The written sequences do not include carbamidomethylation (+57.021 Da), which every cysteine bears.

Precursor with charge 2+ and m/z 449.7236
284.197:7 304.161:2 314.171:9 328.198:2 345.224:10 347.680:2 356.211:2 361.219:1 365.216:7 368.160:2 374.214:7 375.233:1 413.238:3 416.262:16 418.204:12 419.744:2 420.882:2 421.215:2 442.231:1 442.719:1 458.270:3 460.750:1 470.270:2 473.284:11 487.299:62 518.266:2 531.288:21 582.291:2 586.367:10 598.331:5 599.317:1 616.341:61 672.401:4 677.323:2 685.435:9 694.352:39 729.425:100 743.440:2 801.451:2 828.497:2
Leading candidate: GFYLNER, probability 99%
Molecular formula: C41H59N11O12
Calculated mass: 897.4345 Da
Mass error: -2.0 ppm
Share of listed intensity explained: 19%
Protein: Protein GrpE (grpE, P95333)
Location: 197-203
Observed mass: 897.433 Da
Ions assigned:
* 304.16 = y2
* 347.68 = y5++
* 368.16 = b3
* 418.20 = y3
* 421.22 = y6++
* 531.29 = y4
* 677.32 = y5-NH3
* 694.35 = y5
Apparently also in the isolation window: AVLEAAGIR, 2+, precursor 450.27. Ions: b3 284.20, y3 345.22, b4 413.24, y4 416.26, y5 487.30, y6 616.34, y7 729.43, y8 828.50

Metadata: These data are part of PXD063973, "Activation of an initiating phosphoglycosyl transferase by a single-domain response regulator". Sample species: Myxococcus xanthus DK 1622. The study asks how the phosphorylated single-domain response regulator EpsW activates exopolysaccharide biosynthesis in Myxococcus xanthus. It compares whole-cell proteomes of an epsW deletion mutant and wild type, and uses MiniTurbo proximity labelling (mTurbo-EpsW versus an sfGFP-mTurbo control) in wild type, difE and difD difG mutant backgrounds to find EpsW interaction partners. Sample conditions: strain: DK1622 background; material: cells. Cleavage enzyme: trypsin. Tandem mass spectra were obtained on Orbitrap Exploris 480 by means of HCD fragmentation.